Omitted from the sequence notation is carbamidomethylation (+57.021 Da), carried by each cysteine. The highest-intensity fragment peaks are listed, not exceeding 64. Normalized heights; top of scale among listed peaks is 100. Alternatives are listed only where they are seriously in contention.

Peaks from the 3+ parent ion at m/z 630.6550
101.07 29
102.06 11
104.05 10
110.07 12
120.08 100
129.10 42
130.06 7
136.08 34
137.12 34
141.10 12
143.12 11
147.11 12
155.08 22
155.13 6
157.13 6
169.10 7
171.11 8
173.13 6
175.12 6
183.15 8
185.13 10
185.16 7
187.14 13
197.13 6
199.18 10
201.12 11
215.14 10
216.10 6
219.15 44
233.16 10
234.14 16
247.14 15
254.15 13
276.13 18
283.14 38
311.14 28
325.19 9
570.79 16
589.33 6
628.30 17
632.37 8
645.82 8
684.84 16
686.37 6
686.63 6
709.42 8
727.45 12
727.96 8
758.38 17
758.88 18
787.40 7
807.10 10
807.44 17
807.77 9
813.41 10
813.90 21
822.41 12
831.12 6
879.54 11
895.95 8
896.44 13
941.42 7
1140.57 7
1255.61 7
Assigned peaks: y1 +K 147.11, y2 +S 234.14, y10 1140.57, y10^2 570.79, y11 +N[Deamidated] 1255.61, y11^2 628.30, y12^2 +L 684.84, y13^2 +F 758.38, y14^2 +Q 822.41, y15^2 +F 895.95, b2 +VF 247.14, y1-H2O 129.10, y14-H2O^2 813.41, y14-NH3^2 813.90, a2 219.15, imm Q 101.07, imm E 102.06, imm F 120.08, y13^2 M+1 758.88
Top hit: VFQFLN[Deamidated]AKCESAFLSK - confident
Modifications: deamidation on N6 | Chemical formula: C87H132N20O25S | Calculated monoisotopic mass: 1888.9393 Da | Mass error: +2.0 ppm | Cleavages seen: 8 of 15 | Protein match: Large ribosomal subunit protein eL24 (RPL24, P83731) | Protein positions: 28-43 | Protein's organism: Homo sapiens | Neutral mass: 1888.943 Da | Order not shown by the fragments: A7-L14

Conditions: The sample comes from Homo sapiens. Experimental condition: material: prostate tissue (FFPE radical prostatectomy); extract: whole cell protein extract, SAX fractionated; method: Super-SILAC spike-in reference, Q Exactive. The proteins were cleaved with trypsin. Fragmentation used: HCD.